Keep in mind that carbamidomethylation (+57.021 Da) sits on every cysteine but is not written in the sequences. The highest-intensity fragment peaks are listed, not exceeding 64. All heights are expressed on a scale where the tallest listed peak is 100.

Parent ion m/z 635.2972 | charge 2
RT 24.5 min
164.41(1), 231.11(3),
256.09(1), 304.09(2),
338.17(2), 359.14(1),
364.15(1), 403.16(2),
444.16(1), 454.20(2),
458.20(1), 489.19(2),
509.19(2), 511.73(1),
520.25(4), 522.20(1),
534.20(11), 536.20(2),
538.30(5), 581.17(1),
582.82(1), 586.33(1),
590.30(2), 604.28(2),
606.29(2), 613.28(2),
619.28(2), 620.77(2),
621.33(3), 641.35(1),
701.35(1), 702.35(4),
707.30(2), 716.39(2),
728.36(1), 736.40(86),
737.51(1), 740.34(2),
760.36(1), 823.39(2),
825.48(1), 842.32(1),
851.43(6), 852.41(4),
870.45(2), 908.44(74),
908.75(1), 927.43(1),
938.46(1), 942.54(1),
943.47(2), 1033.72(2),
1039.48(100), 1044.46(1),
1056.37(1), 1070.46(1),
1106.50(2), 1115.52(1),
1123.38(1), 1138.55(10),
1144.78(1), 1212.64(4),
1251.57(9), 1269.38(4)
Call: MVMGDPTTVYR - 99%
PTMs: none | Error: -7.5 ppm | Matched intensity: 76% | Bond coverage: 7 of 10 | Species: Periconia digitata | Observed mass: 1268.580 Da | Residues the ladder does not order: P6-T7, T8-V9, Y10-R11
What each peak is:
231.11,b2
304.09,int. MGD
338.17,y2
403.16,int. VMGD
511.73,y9-NH3++
520.25,y9++
534.20,b5
538.30,y4
621.33,y5-H2O
736.40,y6
851.43,y7
908.44,y8
1039.48,y9
1138.55,y10

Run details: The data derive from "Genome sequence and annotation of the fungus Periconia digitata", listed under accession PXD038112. The sample is from Periconia digitata. Sample details: strain: Y3 (CNCM I-4278); material: mycelium. Protein digestion was performed with trypsin. Instrument | timsTOF Pro.